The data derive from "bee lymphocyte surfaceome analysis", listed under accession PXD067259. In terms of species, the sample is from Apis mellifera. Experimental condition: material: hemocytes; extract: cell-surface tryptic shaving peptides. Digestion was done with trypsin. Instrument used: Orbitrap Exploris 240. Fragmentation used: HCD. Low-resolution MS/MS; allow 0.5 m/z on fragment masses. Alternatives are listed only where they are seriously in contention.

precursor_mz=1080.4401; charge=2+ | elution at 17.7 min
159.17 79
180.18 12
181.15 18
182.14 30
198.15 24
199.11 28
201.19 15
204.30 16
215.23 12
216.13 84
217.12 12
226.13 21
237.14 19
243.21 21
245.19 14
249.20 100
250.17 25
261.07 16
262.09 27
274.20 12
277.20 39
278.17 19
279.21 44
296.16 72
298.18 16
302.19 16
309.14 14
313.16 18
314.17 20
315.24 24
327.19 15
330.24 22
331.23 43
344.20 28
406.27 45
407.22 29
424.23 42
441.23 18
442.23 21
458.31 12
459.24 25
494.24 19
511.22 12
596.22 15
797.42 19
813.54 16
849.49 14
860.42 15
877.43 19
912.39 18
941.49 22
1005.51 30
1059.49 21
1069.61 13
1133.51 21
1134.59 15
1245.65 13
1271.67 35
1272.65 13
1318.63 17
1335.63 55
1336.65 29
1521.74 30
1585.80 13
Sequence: YIM(+15.99)DNSHQQSDWQSQNY
Confidence: 0.99
Modified residues: oxidation on M3
Chemical formula: C91H126N26O34S
Mass error: +0.3 ppm
Bonds covered: 9 of 16
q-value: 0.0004
Termini: one end was not made by the enzyme
Fragment matches: 182.14 is y1 | 296.16 is y2 | 511.22 is y4 | 277.20 is b2 | 877.43 is b7 | 1005.51 is b8 | 1133.51 is b9 | 1335.63 is b11 | 1521.74 is b12 | 494.24 is y4-17 | 860.42 is b7-17 | 1318.63 is b11-17 | 249.20 is a2 | 849.49 is a7 | 406.27 is b3-18 or y3-18 | 424.23 is y3 or b3 | 159.17 is immonium W | 1134.59 is b9 M+1 | 1336.65 is b11 M+1